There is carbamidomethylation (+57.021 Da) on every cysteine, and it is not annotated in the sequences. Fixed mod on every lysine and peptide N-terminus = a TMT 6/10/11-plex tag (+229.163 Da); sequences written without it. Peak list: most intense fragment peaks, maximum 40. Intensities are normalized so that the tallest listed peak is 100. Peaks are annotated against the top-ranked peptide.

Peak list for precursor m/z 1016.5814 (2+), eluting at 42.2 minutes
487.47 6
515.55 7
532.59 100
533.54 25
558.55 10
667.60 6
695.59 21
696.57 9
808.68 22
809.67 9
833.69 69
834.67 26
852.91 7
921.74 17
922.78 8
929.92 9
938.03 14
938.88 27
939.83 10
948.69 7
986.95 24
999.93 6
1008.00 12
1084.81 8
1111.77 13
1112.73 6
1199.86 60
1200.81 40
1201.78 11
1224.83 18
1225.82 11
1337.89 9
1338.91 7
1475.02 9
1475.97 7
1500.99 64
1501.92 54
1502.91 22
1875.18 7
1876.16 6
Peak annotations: 532.59 -> y2 | 833.69 -> y5 | 948.69 -> y6 | 1111.77 -> y7 | 1224.83 -> y8 | 1337.89 -> y9 | 1475.02 -> y10 | 852.91 -> y13^2 | 487.47 -> b3 | 558.55 -> b4 | 695.59 -> b5 | 808.68 -> b6 | 921.74 -> b7 | 1084.81 -> b8 | 1199.86 -> b9 | 1500.99 -> b12 | 929.92 -> b13^2 | 515.55 -> y2-NH3 | 667.60 -> a5 | 1008.00 -> precursor-H2O^2 | 533.54 -> y2 13C | 696.57 -> b5 13C | 809.67 -> b6 13C | 834.67 -> y5 13C | 922.78 -> b7 13C | 1112.73 -> y7 13C | 1200.81 -> b9 13C | 1225.82 -> y8 13C | 1338.91 -> y9 13C | 1475.97 -> y10 13C | 1501.92 -> b12 13C
Assignment: VGTAHIIYN[Deamidated]SVDKR
Match confidence: 0.99
Monoisotopic mass: 2031.1519 Da
Precursor error: -1.8 ppm
Intensity explained: 84%
Cleavages seen: 10 of 13
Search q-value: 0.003
Order taken from the database: G2-T3, S10-D12

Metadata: Sample conditions: organism: Mus musculus; material: cerebral cortex; time: adult; extract: N-glycopeptides (HILIC and multi-lectin enrichment, PNGase F deglycosylated); fraction: 11. Digested with trypsin. Acquired on Orbitrap Fusion Lumos with CID. Fragment tolerance: 0.5 m/z.